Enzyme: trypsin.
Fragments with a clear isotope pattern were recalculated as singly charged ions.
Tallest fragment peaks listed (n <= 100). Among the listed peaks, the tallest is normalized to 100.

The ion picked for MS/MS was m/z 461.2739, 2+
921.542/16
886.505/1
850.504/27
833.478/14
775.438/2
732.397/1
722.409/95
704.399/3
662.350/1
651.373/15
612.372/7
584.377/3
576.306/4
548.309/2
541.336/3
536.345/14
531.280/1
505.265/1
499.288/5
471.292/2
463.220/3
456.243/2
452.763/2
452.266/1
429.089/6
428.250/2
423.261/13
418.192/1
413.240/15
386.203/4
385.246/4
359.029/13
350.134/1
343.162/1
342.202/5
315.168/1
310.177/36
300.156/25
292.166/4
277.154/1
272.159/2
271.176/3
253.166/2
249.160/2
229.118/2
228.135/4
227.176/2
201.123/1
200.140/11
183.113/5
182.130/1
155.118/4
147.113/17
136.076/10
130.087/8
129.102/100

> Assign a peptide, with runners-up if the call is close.
AKADILYK
Match confidence: 99%

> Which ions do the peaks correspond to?
mz,ion
129.102,y1-H2O
130.087,y1-NH3
136.076,Y immonium
147.113,y1
182.130,b2-H2O
183.113,b2-NH3
200.140,b2
201.123,internal-DI-CO
227.176,internal-IL
229.118,internal-DI
249.160,internal-LY-CO
253.166,b3-H2O
271.176,b3
277.154,internal-LY
292.166,y2-H2O
300.156,internal-ADI
310.177,y2
315.168,internal-KAD
342.202,internal-DIL
386.203,b4
413.240,internal-ADIL
423.261,y3
428.250,internal-KADI
452.266,precursor-H2O(2+)
452.763,precursor-NH3(2+)
471.292,a5
499.288,b5
505.265,internal-DILY
536.345,y4
584.377,a6
612.372,b6
651.373,y5
704.399,y6-H2O
722.409,y6
775.438,b7
833.478,y7-NH3
850.504,y7
921.542,precursor

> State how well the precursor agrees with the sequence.
The m/z should be 461.2738 in theory, so the error is +0.1 ppm.

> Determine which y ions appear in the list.
y1, y2, y3, y4, y5, y6 and y7.

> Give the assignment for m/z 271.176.
That peak, m/z 271.176, is b3: the first 3 residues (AKA), charge 1+.